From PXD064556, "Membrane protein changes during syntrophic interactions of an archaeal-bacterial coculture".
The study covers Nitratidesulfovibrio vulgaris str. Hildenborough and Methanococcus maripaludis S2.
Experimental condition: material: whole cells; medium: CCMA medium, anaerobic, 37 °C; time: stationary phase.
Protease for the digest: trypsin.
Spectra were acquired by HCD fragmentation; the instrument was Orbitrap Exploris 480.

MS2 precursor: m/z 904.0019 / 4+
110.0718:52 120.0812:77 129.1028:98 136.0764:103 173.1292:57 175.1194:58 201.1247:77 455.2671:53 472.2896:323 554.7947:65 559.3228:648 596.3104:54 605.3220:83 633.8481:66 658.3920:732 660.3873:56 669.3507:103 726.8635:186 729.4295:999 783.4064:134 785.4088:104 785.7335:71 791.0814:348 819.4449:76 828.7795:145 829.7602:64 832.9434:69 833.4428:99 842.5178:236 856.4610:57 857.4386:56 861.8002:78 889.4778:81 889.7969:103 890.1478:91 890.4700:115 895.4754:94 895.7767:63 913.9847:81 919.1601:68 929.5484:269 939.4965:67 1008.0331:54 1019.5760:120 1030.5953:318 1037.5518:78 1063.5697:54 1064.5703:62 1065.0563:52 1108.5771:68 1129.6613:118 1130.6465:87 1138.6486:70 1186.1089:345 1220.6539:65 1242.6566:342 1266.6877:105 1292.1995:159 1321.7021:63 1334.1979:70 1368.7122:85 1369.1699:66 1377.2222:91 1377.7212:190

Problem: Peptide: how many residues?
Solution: It has 32 residues.

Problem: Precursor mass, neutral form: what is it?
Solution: Computed: 3611.978 Da. Method: (m/z − 1.00728) × 4.

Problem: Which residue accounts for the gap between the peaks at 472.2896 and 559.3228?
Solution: The peaks are 87.0332 apart, matching serine (S) with residue mass 87.0320.

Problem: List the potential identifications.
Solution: FRKEIYAEATQDLVNVHINEIVTSLAVSPLSR - highly likely, 90%

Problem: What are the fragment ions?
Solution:
175.1194	y(1)+
472.2896	y(4)+
559.3228	y(5)+
658.3920	y(6)+
729.4295	y(7)+
842.5178	y(8)+
929.5484	y(9)+
1030.5953	y(10)+
1129.6613	y(11)+
1138.6486	y(21)++
1037.5518	b(8)+
1108.5771	b(9)+
554.7947	b(9)++
605.3220	b(10)++
669.3507	b(11)++
726.8635	b(12)++
783.4064	b(13)++
832.9434	b(14)++
939.4965	b(16)++
1008.0331	b(17)++
1064.5703	b(18)++
1186.1089	b(20)++
791.0814	b(20)+++
1242.6566	b(21)++
828.7795	b(21)+++
1292.1995	b(22)++
861.8002	b(22)+++
895.4754	b(23)+++
455.2671	y(4)-NH3+
819.4449	b(6)-H2O+
596.3104	b(10)-H2O++
1334.1979	b(23)-NH3++
1377.2222	b(24)-H2O++
1377.7212	b(24)-NH3++
173.1292	internal VT-CO
201.1247	internal VT
110.0718	Imm-H
120.0812	Imm-F
136.0764	Imm-Y
833.4428	b(14)++ isotope

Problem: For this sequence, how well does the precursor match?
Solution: Calculation gives m/z 903.9901, hence an error of +13.1 ppm.

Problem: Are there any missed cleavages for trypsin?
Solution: 2, after R2 and K3.

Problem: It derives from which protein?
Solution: Trigger factor (tig, Q72CE9, Nitratidesulfovibrio vulgaris), residues 58 to 89.

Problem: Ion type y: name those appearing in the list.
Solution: y1, y4, y5, y6, y7, y8, y9, y10, y11 and y21.